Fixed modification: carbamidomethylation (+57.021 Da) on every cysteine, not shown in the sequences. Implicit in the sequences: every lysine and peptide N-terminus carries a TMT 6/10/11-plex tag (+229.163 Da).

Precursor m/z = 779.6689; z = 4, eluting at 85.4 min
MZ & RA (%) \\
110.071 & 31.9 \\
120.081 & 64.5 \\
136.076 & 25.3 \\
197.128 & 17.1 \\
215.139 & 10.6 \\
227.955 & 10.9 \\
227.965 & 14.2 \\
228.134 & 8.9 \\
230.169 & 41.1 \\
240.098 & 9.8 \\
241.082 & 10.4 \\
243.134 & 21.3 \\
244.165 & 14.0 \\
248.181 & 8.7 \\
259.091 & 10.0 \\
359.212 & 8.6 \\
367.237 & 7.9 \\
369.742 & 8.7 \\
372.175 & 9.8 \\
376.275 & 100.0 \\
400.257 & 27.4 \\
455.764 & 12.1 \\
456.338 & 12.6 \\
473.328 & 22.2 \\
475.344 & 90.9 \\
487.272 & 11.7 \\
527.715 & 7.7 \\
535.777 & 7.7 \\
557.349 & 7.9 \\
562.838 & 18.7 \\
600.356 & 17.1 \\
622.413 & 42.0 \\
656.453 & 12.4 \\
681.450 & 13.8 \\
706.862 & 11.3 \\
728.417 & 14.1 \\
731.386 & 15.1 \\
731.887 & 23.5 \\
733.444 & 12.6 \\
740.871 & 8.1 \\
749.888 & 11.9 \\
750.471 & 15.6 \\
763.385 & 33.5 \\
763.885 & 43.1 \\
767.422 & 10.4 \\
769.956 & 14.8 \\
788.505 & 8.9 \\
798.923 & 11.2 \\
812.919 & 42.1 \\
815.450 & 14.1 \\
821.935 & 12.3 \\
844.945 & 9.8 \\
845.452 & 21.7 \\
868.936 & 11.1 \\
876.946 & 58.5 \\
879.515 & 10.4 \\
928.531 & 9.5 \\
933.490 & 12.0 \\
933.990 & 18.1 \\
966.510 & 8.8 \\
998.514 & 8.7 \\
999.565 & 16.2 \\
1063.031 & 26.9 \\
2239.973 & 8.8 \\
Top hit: EQLQSLAM[+15.9949]QHNVQIEEIEQFVK 99%
Modifications: oxidation on M8; Calculated mass: 3114.6425 Da; Precursor error: +1.3 ppm; Bonds covered: 16 of 21; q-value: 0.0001; From protein: Tiggrin (Tig, Q9VMD9); Residues: 959-980; Observed mass: 3114.646 Da; Order not shown by the fragments: M8-N11, E15-I17
Peaks accounted for:
m/z 110.07: Imm-H
m/z 120.08: Imm-F
m/z 215.14: int(IE-CO)
m/z 228.13: int(VQ)
m/z 230.17: tag ion
m/z 241.08: int(EE-H2O)
m/z 243.13: int(IE)
m/z 259.09: int(EE)
m/z 359.21: b1
m/z 372.18: int(IEE)
m/z 376.28: y1
m/z 475.34: y2
m/z 487.27: b2
m/z 600.36: b3
m/z 622.41: y3
m/z 728.42: b4
m/z 733.44: y4-NH3
m/z 750.47: y4
m/z 763.39: b11 2+
m/z 763.89: b11 2+ isotope
m/z 812.92: b12 2+
m/z 815.45: b5
m/z 876.95: b13 2+
m/z 879.52: y5
m/z 928.53: b6
m/z 933.49: b14 2+
m/z 933.99: b14 2+ isotope
m/z 999.57: b7

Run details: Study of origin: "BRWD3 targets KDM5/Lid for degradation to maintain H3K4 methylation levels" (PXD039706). Species: Drosophila melanogaster. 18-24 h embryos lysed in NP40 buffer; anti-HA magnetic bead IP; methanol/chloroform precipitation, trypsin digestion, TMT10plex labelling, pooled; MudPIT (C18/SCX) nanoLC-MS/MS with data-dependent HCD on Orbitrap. Digestion protease: trypsin. MS2 spectra: HCD, acquired on Orbitrap Fusion.